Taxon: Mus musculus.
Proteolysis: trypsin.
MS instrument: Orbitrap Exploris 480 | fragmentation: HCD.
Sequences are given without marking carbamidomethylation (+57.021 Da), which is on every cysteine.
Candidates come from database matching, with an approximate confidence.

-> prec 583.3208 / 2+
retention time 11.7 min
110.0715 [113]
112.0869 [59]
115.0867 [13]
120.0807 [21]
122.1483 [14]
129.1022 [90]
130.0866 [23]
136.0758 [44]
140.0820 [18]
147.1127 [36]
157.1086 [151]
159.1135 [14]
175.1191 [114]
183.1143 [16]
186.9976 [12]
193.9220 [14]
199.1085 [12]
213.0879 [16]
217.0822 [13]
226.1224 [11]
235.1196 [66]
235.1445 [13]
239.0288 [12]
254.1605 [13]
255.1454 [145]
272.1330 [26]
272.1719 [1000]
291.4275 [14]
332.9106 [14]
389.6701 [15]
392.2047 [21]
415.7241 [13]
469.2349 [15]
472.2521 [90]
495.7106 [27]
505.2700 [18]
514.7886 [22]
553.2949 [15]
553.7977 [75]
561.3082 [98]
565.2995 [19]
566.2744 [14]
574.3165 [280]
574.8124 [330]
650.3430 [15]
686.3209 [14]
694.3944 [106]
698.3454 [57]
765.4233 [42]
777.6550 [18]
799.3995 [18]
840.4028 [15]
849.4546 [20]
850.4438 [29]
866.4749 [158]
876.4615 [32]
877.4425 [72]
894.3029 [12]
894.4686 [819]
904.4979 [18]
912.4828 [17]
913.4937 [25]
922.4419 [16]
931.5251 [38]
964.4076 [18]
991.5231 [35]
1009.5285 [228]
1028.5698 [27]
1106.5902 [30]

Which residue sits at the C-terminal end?
Arginine [R].

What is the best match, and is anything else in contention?
RPLTPEAEPR (99%)

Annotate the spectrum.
{"112.0869": "imm(R-NH3)", "157.1086": "y1-H2O", "175.1191": "y1", "199.1085": "internal-TP", "254.1605": "b2", "255.1454": "y2-NH3", "272.1719": "y2", "472.2521": "y4", "505.2700": "y9(2+)", "574.3165": "p-H2O(2+)", "574.8124": "p-NH3(2+)", "694.3944": "b6", "698.3454": "y6", "765.4233": "b7", "799.3995": "y7", "866.4749": "a8", "876.4615": "b8-H2O", "877.4425": "b8-NH3", "894.4686": "b8", "912.4828": "y8", "991.5231": "b9", "1009.5285": "y9"}

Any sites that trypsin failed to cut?
No missed sites.